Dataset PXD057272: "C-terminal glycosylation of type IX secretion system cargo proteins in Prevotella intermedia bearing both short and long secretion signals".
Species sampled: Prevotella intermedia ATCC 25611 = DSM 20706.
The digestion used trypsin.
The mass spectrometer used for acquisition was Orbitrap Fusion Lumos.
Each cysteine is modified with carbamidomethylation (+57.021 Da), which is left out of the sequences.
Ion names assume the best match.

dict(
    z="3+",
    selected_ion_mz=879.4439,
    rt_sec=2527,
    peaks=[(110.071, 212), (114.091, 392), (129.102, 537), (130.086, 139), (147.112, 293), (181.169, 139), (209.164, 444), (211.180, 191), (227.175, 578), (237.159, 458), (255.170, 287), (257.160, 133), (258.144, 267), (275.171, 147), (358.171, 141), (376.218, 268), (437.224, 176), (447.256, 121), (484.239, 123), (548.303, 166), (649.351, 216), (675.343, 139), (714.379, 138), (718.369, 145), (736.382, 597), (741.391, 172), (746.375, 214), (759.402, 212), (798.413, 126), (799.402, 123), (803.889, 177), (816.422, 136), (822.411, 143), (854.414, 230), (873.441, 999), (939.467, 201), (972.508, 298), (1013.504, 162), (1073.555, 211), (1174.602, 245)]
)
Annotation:
y1: 147.112
y2: 275.171
y3: 376.218
y4: 447.256
y5: 548.303
y6: 649.351
y7: 736.382
y8: 873.441
y8^2: 437.224
y9: 972.508
y10: 1073.555
y11: 1174.602
y14^2: 746.375
y15^2: 803.889
y16^2: 854.414
y18^2: 939.467
b2: 255.170
b4: 484.239
b6: 759.402
b7: 816.422
y1-18: 129.102
y1-17: 130.086
y2-18: 257.160
y2-17: 258.144
y7-18: 718.369
y14-64^2: 714.379
y16-64^2: 822.411
b2-18: 237.159
b6-18: 741.391
b7-18: 798.413
b7-17: 799.402
a1: 114.091
a2: 227.175
int(NDK): 358.171
H immonium: 110.071
Interpretation: (+42.01)-VLNDKFGITDGLM(+15.99)TTVHSTTATQK
Match confidence: 90%
Could also be: nothing close
Modifications: acetylation on the N-terminus and oxidation on M13
Chemical formula: C113H186N30O40S
Mass error: -2.4 ppm
Bond coverage: 18 of 23
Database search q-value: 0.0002